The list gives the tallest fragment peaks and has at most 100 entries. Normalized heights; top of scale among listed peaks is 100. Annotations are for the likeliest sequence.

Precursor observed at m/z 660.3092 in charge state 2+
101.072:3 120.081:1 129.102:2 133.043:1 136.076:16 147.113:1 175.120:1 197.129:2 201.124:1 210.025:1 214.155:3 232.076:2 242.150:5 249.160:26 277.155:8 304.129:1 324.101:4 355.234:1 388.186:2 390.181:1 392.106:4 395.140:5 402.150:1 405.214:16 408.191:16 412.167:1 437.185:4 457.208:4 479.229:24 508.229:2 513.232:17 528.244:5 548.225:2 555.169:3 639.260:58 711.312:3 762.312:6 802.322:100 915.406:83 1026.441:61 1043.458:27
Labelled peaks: 147.11 -> y1, 408.19 -> y3, 479.23 -> y4, 639.26 -> y5, 802.32 -> y6, 915.41 -> y7, 1043.46 -> y8, 277.16 -> b2, 405.21 -> b3, 129.10 -> y1-H2O, 390.18 -> y3-H2O, 1026.44 -> y8-NH3, 513.23 -> y8-H2O 2+, 388.19 -> b3-NH3, 249.16 -> a2, 214.16 -> int. LQ-CO, 232.08 -> int. C(+57.02)A, 242.15 -> int. LQ, 324.10 -> int. YC(+57.02), 355.23 -> int. LQL, 392.11 -> int. C(+57.02)AC(+57.02), 395.14 -> int. YC(+57.02)A, 437.19 -> int. LYC(+57.02), 555.17 -> int. YC(+57.02)AC(+57.02), 101.07 -> imm(Q), 133.04 -> imm(C(cam)), 136.08 -> imm(Y)
Proposed sequence: YLQLYC(+57.02)AC(+57.02)TK
P(correct): 0.99
Monoisotopic mass: 1318.6050 Da
Bonds covered: 7 of 9
Neutral mass: 1318.604 Da
Order taken from the database: Y1-L2, C8-T9

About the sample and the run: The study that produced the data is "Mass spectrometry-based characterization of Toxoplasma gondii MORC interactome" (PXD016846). The study covers Toxoplasma gondii RH and Toxoplasma gondii PRU. The study asks which proteins bind the Toxoplasma gondii MORC protein, a transcriptional repressor of sexual commitment. HA-Flag-tagged MORC was affinity purified from tachyzoites of two strains (RH and Pru, both lacking ku80), and the co-purified proteins were separated by gel and identified by tandem mass spectrometry. Experimental condition: genotype: HA-Flag-tagged MORC, ku80 knockout; material: parasite cell extract, affinity purified eluate gel band; treatment: anti-FLAG pull-down of MORC. Digestion of the proteins employed trypsin.